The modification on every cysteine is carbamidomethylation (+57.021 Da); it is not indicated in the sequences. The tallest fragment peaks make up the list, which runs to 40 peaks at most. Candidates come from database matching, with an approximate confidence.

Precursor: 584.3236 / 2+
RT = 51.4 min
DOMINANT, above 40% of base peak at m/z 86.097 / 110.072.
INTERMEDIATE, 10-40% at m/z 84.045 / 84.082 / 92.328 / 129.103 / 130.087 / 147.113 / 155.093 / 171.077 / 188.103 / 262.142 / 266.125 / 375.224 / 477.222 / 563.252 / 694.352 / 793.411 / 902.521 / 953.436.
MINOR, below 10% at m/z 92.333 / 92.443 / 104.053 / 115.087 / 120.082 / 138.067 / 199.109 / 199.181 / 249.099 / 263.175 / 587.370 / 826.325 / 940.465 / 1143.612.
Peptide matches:
- HQESVLVLDK [0.99]
Modified residues: none; Molecular formula: C51H86N14O17; Calculated mass: 1166.6295 Da; Matched intensity: 65%; Cleavages seen: 5 of 9; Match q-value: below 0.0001; Protein: Exostosin-2 (Ext2, P70428); Position in protein: 276-285; Species: Mus musculus; Stretches of unproven order: H1-Q2, E3-L6
Labelled peaks:
110.072 → immonium H
86.097 → immonium L/I
147.113 → y1
694.352 → b6
129.103 → y1-H2O
266.125 → b2
84.082 → immonium K-NH3
130.087 → y1-NH3
262.142 → y2
902.521 → y8
375.224 → y3
84.045 → immonium E-H2O
563.252 → b5-H2O
249.099 → b2-NH3

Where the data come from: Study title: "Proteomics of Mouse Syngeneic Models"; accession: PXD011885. The origin of the sample is Mus musculus. Proteins were proteolysed with trypsin. These are HCD spectra acquired on Q Exactive.